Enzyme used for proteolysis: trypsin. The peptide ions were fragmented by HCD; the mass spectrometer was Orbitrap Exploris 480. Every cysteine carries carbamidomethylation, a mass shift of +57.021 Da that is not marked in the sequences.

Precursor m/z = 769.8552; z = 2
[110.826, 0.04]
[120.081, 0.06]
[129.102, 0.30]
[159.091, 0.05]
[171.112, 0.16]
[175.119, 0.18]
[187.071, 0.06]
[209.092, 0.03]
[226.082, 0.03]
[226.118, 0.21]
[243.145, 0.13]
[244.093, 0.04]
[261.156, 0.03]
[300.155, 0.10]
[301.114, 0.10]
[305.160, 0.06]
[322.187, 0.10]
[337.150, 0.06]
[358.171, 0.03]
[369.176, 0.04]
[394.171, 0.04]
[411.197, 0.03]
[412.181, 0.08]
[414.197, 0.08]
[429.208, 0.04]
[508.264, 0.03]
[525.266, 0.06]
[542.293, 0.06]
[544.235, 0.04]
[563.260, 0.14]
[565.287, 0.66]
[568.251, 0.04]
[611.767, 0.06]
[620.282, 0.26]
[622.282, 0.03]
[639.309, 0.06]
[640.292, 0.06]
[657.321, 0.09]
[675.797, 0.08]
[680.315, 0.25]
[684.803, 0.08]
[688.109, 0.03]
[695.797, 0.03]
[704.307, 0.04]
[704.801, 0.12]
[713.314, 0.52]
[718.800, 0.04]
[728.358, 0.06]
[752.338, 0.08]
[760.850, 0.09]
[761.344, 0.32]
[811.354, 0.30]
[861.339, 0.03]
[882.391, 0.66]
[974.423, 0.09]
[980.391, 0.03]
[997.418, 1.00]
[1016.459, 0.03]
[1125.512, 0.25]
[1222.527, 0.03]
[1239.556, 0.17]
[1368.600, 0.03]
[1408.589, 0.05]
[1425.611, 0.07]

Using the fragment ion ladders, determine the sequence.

The precursor is at m/z 769.8552, its charge is 2+, and its neutral mass is 1537.696 Da.

y fragments, read from the C-terminus, starting with one water and one proton (19.018):
y1 175.119: +156.101 = R
y2 322.187: +147.068 = F
y3 508.264: +186.077 = W
y4 565.287: +57.023 = G
y5 680.315: +115.028 = D
y6 811.354: +131.039 = M
y7 882.391: +71.037 = A
y8 997.418: +115.027 = D
y9 1125.512: +128.094 = K
y10 1239.556: +114.044 = N
y11 1368.600: +129.044 = E
y12 1425.611: +57.011 = G
Step from the final y ion to the whole peptide (MH+): 113.09 = L/I

From the N-terminus, the b series, with one proton (1.007) as its origin:
b2 171.112: +170.105 = a mass that would fit A + V, or G + L/I
b3 300.155: +129.043 = E
b4 414.197: +114.042 = N
b5 542.293: +128.096 = K
b6 657.321: +115.028 = D
b7 728.358: +71.037 = A
b9 974.423: +246.065 = a mass that would fit D + M

It matches IGENKDAMDGWFR, which is 1537.698 Da by calculation. The masses do not tell L from I, so that choice is not read from the ladders.

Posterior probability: 0.99
Marked peaks: imm F at 120.081, imm W at 159.091, b2 at 171.112, y1 at 175.119, internal GE at 187.071, internal EN-H2O at 226.082, internal NK at 243.145, internal EN at 244.093, b3 at 300.155, internal GEN at 301.114, y2-NH3 at 305.160, y2 at 322.187, internal NKD at 358.171, b4 at 414.197, internal GENK at 429.208, y3 at 508.264, b5-NH3 at 525.266, b5 at 542.293, y9^2 at 563.260, y4 at 565.287, y10-NH3^2 at 611.767, y10^2 at 620.282, b6-H2O at 639.309, b6-NH3 at 640.292, b6 at 657.321, y11-H2O^2 at 675.797, y5 at 680.315, y11^2 at 684.803, y12-H2O^2 at 704.307, y12-NH3^2 at 704.801, y12^2 at 713.314, b7 at 728.358, p-H2O^2 at 760.850, p-NH3^2 at 761.344, y6 at 811.354, y7 at 882.391, b9 at 974.423, y8-NH3 at 980.391, y8 at 997.418, y9 at 1125.512, y10-NH3 at 1222.527, y10 at 1239.556, y11 at 1368.600, y12-NH3 at 1408.589, y12 at 1425.611